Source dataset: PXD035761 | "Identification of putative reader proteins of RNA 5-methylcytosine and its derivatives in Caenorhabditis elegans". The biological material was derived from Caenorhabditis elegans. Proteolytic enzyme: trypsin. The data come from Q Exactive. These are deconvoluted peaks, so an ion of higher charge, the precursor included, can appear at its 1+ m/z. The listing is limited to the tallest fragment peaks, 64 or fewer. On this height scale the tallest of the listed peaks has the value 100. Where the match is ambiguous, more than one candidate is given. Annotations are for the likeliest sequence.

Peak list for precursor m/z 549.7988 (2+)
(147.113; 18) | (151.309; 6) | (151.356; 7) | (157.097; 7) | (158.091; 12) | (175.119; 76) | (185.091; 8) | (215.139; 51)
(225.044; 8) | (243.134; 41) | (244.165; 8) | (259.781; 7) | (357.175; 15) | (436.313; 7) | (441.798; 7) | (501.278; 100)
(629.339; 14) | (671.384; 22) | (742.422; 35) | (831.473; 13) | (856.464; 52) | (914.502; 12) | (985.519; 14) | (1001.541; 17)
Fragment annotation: y1 +R = 175.119 | y4 +PQT = 501.278 | y5 +Q = 629.339 | y6 +L = 742.422 | y7 +N = 856.464 | b2 +IE = 243.134 | b3 +N = 357.175 | y1-NH3 = 158.091 | a2 = 215.139
Assignment: IENLQPQTR
Match confidence: confident
Formula: C46H79N15O16 | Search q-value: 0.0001 | Measured neutral mass: 1097.583 Da | Stretches of unproven order: I1-E2, P6-T8